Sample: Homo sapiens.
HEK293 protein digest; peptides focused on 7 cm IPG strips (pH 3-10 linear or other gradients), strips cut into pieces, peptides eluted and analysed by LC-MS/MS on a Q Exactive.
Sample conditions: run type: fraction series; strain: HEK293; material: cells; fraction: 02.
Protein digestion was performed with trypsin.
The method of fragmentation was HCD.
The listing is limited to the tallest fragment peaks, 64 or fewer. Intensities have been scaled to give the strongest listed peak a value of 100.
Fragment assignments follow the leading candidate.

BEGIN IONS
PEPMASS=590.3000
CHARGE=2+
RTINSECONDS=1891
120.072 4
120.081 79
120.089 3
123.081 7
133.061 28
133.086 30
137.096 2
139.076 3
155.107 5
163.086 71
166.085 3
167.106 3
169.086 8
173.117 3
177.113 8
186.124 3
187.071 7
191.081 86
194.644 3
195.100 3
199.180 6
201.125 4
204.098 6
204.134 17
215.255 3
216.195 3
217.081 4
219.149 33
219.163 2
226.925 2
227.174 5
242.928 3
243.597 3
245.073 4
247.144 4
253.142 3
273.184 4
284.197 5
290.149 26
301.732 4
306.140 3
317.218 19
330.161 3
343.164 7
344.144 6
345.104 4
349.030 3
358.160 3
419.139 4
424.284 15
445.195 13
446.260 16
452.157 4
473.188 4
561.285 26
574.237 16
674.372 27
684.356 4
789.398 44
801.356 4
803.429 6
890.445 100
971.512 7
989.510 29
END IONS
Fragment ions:
204.134: y2
317.218: y3
446.260: y4
561.285: y5
674.372: y6
789.398: y7
890.445: y8
989.510: y9
191.081: b1
290.149: b2
186.124: y2-H2O
971.512: y9-H2O
163.086: a1
201.125: internal VT
217.081: internal TD
344.144: internal DID
358.160: internal IDE
445.195: internal TDID
473.188: internal DIDE
120.081: Imm-F
Ranked matches:
1) (carb)-FVTDIDELGK 99%
Modified residues: carbamylation on the N-terminus
Chemical formula: C52H82N12O19
Mass error: +3.0 ppm
Matched intensity: 68%
Bond coverage: 8 of 9
Stretches of unproven order: G9-K10